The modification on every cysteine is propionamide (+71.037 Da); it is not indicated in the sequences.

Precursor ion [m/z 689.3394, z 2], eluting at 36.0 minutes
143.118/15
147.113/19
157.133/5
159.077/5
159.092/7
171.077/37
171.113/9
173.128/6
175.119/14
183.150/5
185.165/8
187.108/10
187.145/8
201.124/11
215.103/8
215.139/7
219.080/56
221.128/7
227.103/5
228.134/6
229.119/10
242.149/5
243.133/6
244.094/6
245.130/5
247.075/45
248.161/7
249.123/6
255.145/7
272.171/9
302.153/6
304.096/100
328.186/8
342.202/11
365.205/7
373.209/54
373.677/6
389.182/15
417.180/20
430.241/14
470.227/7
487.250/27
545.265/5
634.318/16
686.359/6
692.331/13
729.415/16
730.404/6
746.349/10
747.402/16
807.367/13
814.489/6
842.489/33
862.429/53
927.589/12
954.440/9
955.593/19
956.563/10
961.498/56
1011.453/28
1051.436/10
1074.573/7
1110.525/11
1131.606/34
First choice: DMGLVDLFNPEK
Assignment confidence: high
Other candidates: none found
Modifications: none
Formula: C61H96N14O20S
Matched intensity: 60%
Bond coverage: 9 of 11
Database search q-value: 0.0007
Precursor neutral mass: 1376.664 Da
Termini: one end was not made by the enzyme
Order not fixed by the main ion series: D1-M2, P10-E11
Ion assignments:
304.10,b3
961.50,y8
219.08,a2
373.21,y3
862.43,y7
247.08,b2
1131.61,y10
487.25,y4
417.18,b4
147.11,y1
634.32,y5
747.40,y6
389.18,a4
143.12,int GL-CO
201.12,int DL-CO
229.12,int DL
187.11,int VD-CO
171.11,int GL
215.10,int VD
328.19,int LVD
1074.57,y9
470.23,y4-NH3
302.15,int MGL
227.10,int PE

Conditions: Peptides were produced with trypsin as the protease. The spectra come from Orbitrap Exploris 240, and fragmentation was by HCD.